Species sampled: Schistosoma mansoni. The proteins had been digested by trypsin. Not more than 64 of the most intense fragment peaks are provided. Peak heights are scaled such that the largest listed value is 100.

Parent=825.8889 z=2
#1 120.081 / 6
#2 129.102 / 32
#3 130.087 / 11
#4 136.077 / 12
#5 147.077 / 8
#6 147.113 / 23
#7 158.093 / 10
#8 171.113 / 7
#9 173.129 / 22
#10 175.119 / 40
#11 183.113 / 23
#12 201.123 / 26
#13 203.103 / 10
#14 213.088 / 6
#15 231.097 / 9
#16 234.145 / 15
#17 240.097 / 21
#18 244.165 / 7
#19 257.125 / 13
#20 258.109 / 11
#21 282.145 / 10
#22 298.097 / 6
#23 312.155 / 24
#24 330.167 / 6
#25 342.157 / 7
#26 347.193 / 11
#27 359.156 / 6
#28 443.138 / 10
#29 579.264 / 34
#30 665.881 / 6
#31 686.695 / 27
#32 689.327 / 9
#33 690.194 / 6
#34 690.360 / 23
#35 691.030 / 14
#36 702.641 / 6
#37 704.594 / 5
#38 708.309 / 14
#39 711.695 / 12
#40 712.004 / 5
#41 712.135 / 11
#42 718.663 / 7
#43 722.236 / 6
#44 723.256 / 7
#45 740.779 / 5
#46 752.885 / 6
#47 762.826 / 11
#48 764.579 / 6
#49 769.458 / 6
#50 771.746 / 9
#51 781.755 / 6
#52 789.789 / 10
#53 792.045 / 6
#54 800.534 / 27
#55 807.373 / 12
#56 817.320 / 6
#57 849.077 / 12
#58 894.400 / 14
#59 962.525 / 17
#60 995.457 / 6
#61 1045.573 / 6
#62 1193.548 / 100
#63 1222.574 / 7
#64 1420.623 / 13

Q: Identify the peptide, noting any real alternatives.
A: VTEQPTTSVESEESK, confident, 99%

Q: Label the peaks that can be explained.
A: y1 +K = 147.113, y2 +S = 234.145, y5 +SEE = 579.264, y6 +E = 708.309, y7 +V = 807.373, y8 +S = 894.400, y9 +T = 995.457, y11 +PT = 1193.548, b2 +VT = 201.123, b3 +E = 330.167, y1-H2O = 129.102, y1-NH3 = 130.087, b2-H2O = 183.113, b3-H2O = 312.155, a2 = 173.129, internal TEQ = 359.156